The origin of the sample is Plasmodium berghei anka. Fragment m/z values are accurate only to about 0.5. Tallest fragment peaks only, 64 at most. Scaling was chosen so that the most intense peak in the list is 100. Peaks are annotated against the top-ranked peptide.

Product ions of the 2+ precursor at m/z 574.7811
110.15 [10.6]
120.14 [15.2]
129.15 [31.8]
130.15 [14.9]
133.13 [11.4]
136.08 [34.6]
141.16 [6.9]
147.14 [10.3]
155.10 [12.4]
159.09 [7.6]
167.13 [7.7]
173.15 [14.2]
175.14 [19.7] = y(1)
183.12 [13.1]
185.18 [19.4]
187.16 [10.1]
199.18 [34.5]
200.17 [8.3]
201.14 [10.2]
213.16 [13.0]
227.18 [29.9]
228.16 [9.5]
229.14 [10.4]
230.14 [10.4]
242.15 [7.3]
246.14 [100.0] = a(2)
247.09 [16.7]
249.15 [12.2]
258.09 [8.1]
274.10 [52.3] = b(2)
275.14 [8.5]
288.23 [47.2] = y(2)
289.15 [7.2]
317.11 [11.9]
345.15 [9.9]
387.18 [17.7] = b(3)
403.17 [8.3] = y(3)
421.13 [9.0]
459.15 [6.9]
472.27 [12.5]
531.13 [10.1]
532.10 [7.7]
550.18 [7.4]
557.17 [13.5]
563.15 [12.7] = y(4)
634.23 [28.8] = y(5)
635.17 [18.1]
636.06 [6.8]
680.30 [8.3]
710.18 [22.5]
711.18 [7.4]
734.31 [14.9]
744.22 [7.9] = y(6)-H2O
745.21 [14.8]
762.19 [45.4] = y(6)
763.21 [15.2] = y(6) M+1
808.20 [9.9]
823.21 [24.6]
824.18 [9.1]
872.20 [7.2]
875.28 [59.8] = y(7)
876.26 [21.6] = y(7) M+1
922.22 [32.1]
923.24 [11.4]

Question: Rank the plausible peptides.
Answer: C[Carbamidomethyl]LIQAC[Carbamidomethyl]DIR
Assignment confidence: 0.99

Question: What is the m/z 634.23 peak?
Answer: You are looking at y(5) at m/z 634.23, which corresponds to the last 5 residues (ACDIR), charge 1+.

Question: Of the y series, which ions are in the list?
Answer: y1, y2, y3, y4, y5, y6 and y7.